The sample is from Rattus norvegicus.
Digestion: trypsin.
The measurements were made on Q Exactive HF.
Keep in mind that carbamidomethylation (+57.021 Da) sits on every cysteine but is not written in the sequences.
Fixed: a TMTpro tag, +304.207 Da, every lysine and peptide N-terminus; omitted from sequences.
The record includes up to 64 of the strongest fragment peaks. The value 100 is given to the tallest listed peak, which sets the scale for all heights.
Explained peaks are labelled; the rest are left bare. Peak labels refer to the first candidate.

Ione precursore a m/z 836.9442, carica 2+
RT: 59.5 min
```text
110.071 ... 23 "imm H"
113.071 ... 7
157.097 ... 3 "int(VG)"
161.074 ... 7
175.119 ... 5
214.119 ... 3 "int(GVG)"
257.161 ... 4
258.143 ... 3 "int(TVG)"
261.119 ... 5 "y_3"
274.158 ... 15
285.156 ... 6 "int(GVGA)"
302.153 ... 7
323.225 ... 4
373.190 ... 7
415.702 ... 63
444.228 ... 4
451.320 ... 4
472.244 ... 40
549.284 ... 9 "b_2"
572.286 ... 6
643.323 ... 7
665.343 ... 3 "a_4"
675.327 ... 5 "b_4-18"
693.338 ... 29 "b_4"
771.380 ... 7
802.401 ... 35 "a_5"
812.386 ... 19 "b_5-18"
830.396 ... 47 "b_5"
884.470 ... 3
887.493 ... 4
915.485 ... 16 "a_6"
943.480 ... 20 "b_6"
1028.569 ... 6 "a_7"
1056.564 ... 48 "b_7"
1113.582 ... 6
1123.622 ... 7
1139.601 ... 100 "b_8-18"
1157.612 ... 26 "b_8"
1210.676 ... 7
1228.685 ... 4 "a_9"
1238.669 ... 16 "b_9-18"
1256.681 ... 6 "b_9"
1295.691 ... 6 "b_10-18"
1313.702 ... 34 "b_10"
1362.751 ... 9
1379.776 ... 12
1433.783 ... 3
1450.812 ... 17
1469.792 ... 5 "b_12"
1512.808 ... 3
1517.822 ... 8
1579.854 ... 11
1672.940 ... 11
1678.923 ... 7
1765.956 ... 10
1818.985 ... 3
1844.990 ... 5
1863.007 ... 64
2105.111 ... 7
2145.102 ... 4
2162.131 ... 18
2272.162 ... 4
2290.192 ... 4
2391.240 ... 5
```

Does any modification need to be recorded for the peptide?
No reportable modification.

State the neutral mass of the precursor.
1671.874 Da, where the mass equals 2 times (m/z − 1.00728).

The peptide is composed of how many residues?
A total of 14 residues.

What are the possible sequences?
1) EDGSHILTVGVGAN: 99%